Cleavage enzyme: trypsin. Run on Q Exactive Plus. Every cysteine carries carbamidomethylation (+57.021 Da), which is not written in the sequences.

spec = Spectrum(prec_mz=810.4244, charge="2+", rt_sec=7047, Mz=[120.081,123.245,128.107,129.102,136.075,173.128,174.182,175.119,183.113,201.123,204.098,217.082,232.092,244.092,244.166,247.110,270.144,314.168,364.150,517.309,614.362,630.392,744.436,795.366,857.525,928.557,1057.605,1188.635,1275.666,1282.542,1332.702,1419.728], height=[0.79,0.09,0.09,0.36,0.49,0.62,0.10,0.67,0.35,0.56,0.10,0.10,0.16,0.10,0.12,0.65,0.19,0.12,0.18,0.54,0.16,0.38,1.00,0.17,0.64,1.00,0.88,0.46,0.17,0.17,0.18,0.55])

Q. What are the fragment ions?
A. 175.119 = y1+, 517.309 = y4+, 630.392 = y5+, 744.436 = y6+, 857.525 = y7+, 928.557 = y8+, 1057.605 = y9+, 1188.635 = y10+, 1275.666 = y11+, 1332.702 = y12+, 1419.728 = y13+, 201.123 = b2+, 183.113 = b2-H2O+, 270.144 = b3-H2O+, 173.128 = a2+, 232.092 = SGS internal, 314.168 = EAL internal

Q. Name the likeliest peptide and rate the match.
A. VTSGSMEALNLTQLR
Estimated probability: 0.99

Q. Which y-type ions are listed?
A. y1, y4, y5, y6, y7, y8, y9, y10, y11, y12 and y13.

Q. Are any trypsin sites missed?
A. None were missed.

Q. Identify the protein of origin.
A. Liprin-alpha 4 (Ppfia4, B8QI36), residues 609 to 623.

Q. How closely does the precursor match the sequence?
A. The theoretical m/z is 810.4247, which gives an error of -0.4 ppm.